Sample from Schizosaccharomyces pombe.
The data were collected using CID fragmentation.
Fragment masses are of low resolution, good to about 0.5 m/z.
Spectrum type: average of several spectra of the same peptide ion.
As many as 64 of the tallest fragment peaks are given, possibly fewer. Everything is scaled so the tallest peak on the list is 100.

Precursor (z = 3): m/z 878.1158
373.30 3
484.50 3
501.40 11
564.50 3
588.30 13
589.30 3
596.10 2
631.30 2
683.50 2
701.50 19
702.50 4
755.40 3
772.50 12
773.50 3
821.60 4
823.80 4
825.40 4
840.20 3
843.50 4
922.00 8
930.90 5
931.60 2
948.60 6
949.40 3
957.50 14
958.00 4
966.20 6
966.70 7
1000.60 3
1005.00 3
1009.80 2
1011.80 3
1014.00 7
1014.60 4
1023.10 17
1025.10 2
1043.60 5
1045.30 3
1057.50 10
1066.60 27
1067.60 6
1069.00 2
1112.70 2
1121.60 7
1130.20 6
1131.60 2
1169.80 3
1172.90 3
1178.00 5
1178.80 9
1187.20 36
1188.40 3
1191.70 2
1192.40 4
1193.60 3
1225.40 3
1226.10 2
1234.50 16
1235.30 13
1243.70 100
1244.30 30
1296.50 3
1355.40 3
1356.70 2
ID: MAFVDDREDIYSFGLTALSQLIK
Conf.: 0.99
Modifications: none | Formula: C119H186N28O37S | Calculated monoisotopic mass: 2631.3254 Da | Bond coverage: 10 of 22
Fragment assignments: 373.30 [y3], 501.40 [y4], 588.30 [y5], 701.50 [y6], 772.50 [y7], 1043.60 [y10], 596.10 [y11^2+], 1192.40 [b10], 930.90 [b16^2+], 966.70 [b17^2+], 1023.10 [b18^2+], 1066.60 [b19^2+], 1187.20 [b21^2+], 1243.70 [b22^2+], 683.50 [y6-18], 922.00 [b16-18^2+], 957.50 [b17-18^2+], 1057.50 [b19-18^2+], 1234.50 [b22-18^2+], 589.30 [y5 13C], 702.50 [y6 13C], 773.50 [y7 13C], 1193.60 [b10 13C]